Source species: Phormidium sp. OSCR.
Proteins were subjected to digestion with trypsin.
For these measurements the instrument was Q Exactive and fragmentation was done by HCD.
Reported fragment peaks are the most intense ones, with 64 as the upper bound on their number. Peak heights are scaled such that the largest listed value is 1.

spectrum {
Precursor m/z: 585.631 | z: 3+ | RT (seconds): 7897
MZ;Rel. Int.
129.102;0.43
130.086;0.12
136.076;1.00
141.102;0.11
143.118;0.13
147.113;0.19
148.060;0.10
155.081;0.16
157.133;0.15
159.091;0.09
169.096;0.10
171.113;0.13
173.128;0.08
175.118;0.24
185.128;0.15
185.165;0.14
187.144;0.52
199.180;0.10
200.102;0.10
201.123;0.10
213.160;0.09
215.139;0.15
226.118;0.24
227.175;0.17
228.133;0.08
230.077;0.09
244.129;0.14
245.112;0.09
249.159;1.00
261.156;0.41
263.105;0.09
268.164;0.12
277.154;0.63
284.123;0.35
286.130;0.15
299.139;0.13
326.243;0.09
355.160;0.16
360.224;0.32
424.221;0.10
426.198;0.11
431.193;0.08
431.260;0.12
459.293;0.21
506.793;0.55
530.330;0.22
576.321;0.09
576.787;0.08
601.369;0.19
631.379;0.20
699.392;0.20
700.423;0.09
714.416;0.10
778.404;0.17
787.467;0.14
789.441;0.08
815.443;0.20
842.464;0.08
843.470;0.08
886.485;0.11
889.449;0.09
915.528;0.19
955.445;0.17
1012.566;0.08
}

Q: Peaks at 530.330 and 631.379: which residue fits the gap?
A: A difference of 101.049 is observed; it matches threonine (T), residue mass 101.048.

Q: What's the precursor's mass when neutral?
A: (m/z − 1.00728) × 3 = 1753.871 Da.

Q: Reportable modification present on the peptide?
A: None to report.

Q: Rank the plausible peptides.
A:
1. LYFPADASQMTAVVNK - 99%

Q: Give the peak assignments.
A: y1-H2O (129.102), y1-NH3 (130.086), Y immonium (136.076), y1 (147.113), y2-NH3 (244.129), a2 (249.159), y2 (261.156), b2 (277.154), internal-PAD (284.123), internal-PADA (355.160), y3 (360.224), b3 (424.221), internal-FPAD (431.193), y4 (459.293), y5 (530.330), y6 (631.379)